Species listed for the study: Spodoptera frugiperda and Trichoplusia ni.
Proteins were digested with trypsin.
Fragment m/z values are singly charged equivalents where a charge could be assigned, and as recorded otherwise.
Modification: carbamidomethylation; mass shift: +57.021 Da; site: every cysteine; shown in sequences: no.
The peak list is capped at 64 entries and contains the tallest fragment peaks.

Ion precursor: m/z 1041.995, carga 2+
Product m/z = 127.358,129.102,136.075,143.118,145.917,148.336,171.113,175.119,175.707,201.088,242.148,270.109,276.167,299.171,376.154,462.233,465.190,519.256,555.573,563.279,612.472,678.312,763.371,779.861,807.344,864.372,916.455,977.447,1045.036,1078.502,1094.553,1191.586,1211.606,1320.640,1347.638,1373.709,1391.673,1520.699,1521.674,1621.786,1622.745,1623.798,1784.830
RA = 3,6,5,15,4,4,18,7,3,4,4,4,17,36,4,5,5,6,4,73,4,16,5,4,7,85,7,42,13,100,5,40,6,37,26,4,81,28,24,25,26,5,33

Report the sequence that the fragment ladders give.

The 2+ precursor at m/z 1041.995 corresponds to a neutral mass of 2081.975 Da.

y ladder from the C-terminus, baseline water + proton = 19.018:
y1 175.119: +156.101 = R
y2 276.167: +101.048 = T
y? 678.312: +402.145 = a gap, left open
y? 807.344: +129.032 = E
y? 864.372: +57.028 = G
y? 977.447: +113.075 = L/I
y? 1078.502: +101.055 = T
y? 1191.586: +113.084 = L/I
y? 1320.640: +129.054 = E
y? 1391.673: +71.033 = A
y? 1784.830: +393.157 = a gap, left open
Spacing between the final y ion and MH+: 298.15 = a gap, left open

We read the b series from the N-terminus, starting from a proton (1.007):
b2 171.113: +170.106 = maybe A + V, or G + L/I; order not shown
b3 299.171: +128.058 = Q
b4 462.233: +163.062 = Y
b5 563.279: +101.046 = T
b7 763.371: +200.092 = maybe A + E; order not shown

Given the precursor mass, the b ion at 563.279 and the y ion at 1391.673 break bonds that are 129.04 apart: E

What the steps support is <170.106>QYTEAELTLGE<402.145>TR; they leave the rest open. I and L are not distinguished.

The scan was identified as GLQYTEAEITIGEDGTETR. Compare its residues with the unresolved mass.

170.106 Da is GL, whose residues add up to 170.106.
402.145 Da is DGTE, whose residues add up to 402.139.
Whole peptide: calculated 2081.975 Da, measured 2081.975.

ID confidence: 0.99
What each peak is:
m/z 175.119: y1 +R
m/z 276.167: y2 +T
m/z 678.312: y6
m/z 807.344: y7 +E
m/z 864.372: y8 +G
m/z 977.447: y9 +I
m/z 1078.502: y10 +T
m/z 1191.586: y11 +I
m/z 1320.640: y12 +E
m/z 1391.673: y13 +A
m/z 1621.786: y15 +TE
m/z 1784.830: y16 +Y
m/z 171.113: b2 +GL
m/z 299.171: b3 +Q
m/z 462.233: b4 +Y
m/z 563.279: b5 +T
m/z 763.371: b7 +EA
m/z 1520.699: b14
m/z 143.118: a2
m/z 201.088: int. EA
m/z 242.148: int. LQ
m/z 136.075: Imm-Y